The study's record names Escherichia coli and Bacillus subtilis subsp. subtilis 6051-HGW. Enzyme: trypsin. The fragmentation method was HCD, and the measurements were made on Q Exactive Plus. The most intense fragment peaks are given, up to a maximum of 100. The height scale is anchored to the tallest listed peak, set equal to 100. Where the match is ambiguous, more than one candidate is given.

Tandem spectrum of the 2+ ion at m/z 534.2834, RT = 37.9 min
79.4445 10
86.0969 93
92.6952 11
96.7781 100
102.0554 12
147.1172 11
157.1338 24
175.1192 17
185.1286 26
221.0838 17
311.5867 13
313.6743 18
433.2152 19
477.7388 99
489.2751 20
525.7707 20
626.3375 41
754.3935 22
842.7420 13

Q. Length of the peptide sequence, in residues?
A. 9 residues.

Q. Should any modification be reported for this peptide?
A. No, none to report.

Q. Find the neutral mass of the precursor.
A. By the relation M = (m/z − 1.00728) × 2, M is 1066.552 Da.

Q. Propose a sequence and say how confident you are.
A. IAEQHNISR, probability 0.99

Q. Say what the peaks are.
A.
- Imm-L/I, 86.0969
- Imm-E, 102.0554
- a2, 157.1338
- y1, 175.1192
- b2, 185.1286
- y5 2+, 313.6743
- y7-H2O 2+, 433.2152
- y8 2+, 477.7388
- y4, 489.2751
- precursor-NH3 2+, 525.7707
- y5, 626.3375
- y6, 754.3935

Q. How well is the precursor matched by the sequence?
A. Calculation gives m/z 534.2833, hence an error of +0.3 ppm.

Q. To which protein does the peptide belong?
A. ECA polysaccharide chain length modulation protein (wzzE, P0AG01, Escherichia coli), residues 233 to 241.

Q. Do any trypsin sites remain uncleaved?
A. Missed cleavages: none.